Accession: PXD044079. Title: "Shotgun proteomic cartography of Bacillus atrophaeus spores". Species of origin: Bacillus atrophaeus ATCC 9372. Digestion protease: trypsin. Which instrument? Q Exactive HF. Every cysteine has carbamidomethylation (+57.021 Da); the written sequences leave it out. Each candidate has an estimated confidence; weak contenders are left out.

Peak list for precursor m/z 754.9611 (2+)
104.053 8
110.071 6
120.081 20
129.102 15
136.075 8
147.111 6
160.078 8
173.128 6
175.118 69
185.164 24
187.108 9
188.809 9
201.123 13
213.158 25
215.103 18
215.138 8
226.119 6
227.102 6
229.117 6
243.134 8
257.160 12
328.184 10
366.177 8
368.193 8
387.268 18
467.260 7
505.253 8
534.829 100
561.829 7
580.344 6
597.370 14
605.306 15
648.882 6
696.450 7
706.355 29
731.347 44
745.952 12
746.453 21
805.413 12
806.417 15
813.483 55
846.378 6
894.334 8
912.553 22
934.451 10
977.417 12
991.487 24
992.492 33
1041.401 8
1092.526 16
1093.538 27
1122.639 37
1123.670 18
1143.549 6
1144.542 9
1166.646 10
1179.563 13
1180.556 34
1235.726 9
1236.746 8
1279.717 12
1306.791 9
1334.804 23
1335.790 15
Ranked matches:
  LVIDRVPSLEIVR, 99%
Mods: none
Molecular formula: C68H121N19O19
Calculated mass: 1507.9086 Da
Mass error: -0.6 ppm
Matched intensity: 50%
Protein: Glutamate-1-semialdehyde 2,1-aminomutase (hemL, A0ABM5LZJ0)
Location: 101-113
Precursor neutral mass: 1507.908 Da
Peak labels:
173.128 int(SL-CO)
175.118 y1
185.164 a2
201.123 int(SL)
213.158 b2
215.138 int(LE-CO)
229.117 int(ID)
243.134 int(LE)
257.160 y2-NH3
387.268 y3
534.829 y9++
561.829 b10++
580.344 b5-NH3
597.370 b5
648.882 y11++
696.450 b6
745.952 prec-H2O++
746.453 prec-NH3++
813.483 y7
912.553 y8
1122.639 b10
1166.646 y10-NH3
1235.726 b11
1279.717 y11-NH3
1334.804 b12
Further peaks fit a co-eluting peptide: VDLSTGEVTGMIER (2+), giving b2 215.103, b3 328.184, y5 605.306, y6 706.355, y9 991.487, y10 1092.526, y11 1179.563